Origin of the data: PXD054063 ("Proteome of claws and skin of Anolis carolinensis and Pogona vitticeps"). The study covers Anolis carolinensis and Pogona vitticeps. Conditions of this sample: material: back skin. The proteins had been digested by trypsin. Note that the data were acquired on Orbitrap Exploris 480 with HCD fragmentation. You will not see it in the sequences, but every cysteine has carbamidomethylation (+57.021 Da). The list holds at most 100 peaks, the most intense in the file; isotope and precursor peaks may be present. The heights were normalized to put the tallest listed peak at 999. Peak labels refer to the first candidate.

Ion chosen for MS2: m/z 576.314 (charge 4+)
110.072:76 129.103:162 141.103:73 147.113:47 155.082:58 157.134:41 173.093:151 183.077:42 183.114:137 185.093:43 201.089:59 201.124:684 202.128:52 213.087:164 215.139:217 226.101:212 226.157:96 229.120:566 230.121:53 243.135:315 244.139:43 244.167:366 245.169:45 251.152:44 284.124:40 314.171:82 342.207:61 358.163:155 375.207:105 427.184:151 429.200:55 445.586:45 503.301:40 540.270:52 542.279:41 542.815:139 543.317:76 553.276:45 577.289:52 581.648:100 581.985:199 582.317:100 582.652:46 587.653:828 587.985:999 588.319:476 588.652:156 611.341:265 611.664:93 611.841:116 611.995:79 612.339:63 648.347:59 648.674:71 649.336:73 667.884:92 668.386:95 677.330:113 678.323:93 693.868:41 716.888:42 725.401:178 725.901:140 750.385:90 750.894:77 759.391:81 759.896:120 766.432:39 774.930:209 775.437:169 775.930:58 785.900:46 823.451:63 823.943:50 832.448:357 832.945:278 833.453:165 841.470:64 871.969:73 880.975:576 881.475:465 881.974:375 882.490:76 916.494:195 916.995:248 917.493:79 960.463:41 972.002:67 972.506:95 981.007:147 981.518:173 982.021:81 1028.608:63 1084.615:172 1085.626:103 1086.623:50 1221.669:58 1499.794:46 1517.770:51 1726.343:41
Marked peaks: y16³⁺ 13C = 587.985, y16³⁺ = 587.653, a2 = 201.124, y16²⁺ = 880.975, b2 = 229.120, y16³⁺ 13C2 = 588.319, y16²⁺ 13C = 881.475, y16²⁺ 13C2 = 881.974, y2 = 244.167, y15²⁺ = 832.448, int(IE) = 243.135, y15²⁺ 13C = 832.945, y11²⁺ = 611.341, y17²⁺ 13C = 916.995, int(IE-CO) = 215.139, y14²⁺ = 774.930, y17²⁺ = 916.494, y13²⁺ = 725.401, y10 = 1084.615, y14²⁺ 13C = 775.437, y15²⁺ 13C2 = 833.453, int(PD) = 213.087, y1-H2O = 129.103, y16³⁺ 13C3 = 588.652, int(DIE) = 358.163, int(EA-CO) = 173.093, int(PDVD) = 427.184, y18²⁺ = 981.007, y13²⁺ 13C = 725.901, y10²⁺ = 542.815, y11²⁺ 13C = 611.841, int(PDVDLH) = 677.330, y3 = 375.207, y10 13C = 1085.626, y2-H2O = 226.157, y12²⁺ 13C = 668.386, y18-NH3²⁺ = 972.506, y12²⁺ = 667.884, int(IEA) = 314.171, y17²⁺ 13C2 = 917.493, y10²⁺ 13C = 543.317, Imm-H = 110.072, y16-H2O²⁺ = 871.969, y18-H2O²⁺ = 972.002, y15-H2O²⁺ = 823.451, y11²⁺ 13C2 = 612.339, b3 = 342.207, int(EA) = 201.089, y11 = 1221.669, int(GP) = 155.082, int(DIEA) = 429.200, b2 13C = 230.121, a2 13C = 202.128, int(PDVDL) = 540.270, y10 13C2 = 1086.623, y1 = 147.113, y12³⁺ = 445.586, y2 13C = 245.169, int(LH) = 251.152, int(IE) 13C = 244.139, int(PD-CO) = 185.093, y13-NH3²⁺ = 716.888, int(EA-H2O) = 183.077, b5 = 542.279, int(APD) = 284.124, y4 = 503.301, y14-NH3²⁺ = 766.432
Best match: LDIEAPDVDLHGPEGKLKMPK
ID confidence: secure
Could also be: none
Mods: none | Monoisotopic mass: 2301.2039 Da | Matched intensity: 82% | Backbone bonds with an ion: 14 of 20 | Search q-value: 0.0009 | Protein match: Neuroblast differentiation-associated protein AHNAK (AHNAK, A0ABM5F573) | Species: Pogona vitticeps